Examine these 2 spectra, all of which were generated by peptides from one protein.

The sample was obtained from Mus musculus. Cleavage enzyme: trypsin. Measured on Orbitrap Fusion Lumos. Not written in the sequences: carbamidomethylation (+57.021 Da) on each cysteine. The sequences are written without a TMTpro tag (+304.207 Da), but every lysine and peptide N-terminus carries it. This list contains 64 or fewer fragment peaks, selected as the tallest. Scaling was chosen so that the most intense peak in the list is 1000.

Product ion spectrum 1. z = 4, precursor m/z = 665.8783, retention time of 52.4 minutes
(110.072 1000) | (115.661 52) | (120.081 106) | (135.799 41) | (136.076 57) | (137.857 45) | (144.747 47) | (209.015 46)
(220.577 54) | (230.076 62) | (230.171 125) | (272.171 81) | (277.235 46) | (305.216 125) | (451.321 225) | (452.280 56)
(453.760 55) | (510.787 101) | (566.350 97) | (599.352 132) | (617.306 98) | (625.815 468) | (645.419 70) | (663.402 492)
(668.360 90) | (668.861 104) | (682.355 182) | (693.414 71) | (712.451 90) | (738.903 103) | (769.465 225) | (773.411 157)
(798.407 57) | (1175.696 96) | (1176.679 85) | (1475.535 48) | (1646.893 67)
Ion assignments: imm H 110.072; y3 663.402; b8(2+) 625.815; y1 451.321; b4 769.465; b9(2+) 682.355; b11-H2O(2+) 773.411; b2 599.352; cleaved tag 305.216; imm F 120.081; b10(2+) 738.903; b6(2+) 510.787; b8-NH3(2+) 617.306; y2 566.350; internal ND 230.076; b1 452.280; b5(2+) 453.760
Plausible peptides:
1. FFLGHNDDIISLALHPDK - 0.99

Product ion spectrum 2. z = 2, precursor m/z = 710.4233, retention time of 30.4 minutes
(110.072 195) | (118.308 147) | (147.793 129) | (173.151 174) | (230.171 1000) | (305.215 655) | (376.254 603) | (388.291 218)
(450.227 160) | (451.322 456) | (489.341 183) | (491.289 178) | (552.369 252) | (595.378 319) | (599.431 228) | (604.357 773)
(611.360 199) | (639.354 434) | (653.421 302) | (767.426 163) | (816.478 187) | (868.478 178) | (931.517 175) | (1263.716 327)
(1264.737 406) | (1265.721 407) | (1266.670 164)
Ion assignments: b3 604.357; cleaved tag 305.215; b1 376.254; y1 451.322; y3 653.421; y2 552.369; y4 816.478; b2 489.341; b5 868.478; y5 931.517; b4 767.426
Plausible peptides:
1. AIDYTTK - 0.99

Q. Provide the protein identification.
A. Echinoderm microtubule-associated protein-like 6 (Eml6, Q5SQM0).